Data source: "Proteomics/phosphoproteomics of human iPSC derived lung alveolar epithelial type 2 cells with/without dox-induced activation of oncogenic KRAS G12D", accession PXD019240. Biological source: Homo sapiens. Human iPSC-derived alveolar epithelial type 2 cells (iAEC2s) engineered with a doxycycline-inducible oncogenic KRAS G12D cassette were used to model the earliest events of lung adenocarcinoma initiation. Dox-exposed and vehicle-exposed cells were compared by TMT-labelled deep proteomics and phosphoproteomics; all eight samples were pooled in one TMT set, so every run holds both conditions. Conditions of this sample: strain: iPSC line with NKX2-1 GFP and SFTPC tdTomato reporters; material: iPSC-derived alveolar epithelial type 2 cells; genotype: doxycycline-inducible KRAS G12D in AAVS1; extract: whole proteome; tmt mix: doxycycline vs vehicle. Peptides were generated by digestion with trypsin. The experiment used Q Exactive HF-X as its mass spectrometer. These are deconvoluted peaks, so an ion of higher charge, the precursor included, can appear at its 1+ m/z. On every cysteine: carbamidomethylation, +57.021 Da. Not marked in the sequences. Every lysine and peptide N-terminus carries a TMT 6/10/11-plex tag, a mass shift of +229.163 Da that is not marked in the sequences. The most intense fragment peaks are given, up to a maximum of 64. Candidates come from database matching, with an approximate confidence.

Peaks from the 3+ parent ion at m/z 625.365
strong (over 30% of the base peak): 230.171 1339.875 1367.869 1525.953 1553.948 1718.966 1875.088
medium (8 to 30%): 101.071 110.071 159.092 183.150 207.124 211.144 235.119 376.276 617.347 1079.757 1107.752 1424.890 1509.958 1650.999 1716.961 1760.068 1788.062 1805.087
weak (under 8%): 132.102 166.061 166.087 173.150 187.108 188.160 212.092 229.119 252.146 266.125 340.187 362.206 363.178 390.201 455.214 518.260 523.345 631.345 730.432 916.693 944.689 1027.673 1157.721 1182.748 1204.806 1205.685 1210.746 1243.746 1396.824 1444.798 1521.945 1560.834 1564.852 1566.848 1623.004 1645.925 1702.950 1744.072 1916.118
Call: CQLSEKFFK
Estimated confidence: 0.90
Theoretical neutral mass: 1873.0740 Da
Intensity explained: 12%
Bonds covered: 6 of 8
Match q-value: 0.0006
Protein match: DNA topoisomerase 2-beta (TOP2B, Q02880)
Position in protein: 413-421
Neutral mass: 1873.073 Da
Order not shown by the fragments: S4-E5, K6-F7
Annotation:
  101.071 imm(Q)
  230.171 cleaved tag
  362.206 a(1)
  376.276 y(1)
  390.201 b(1)
  518.260 b(2)
  523.345 y(2)
  631.345 b(3)
  1027.673 y(4)
  1243.746 y(6)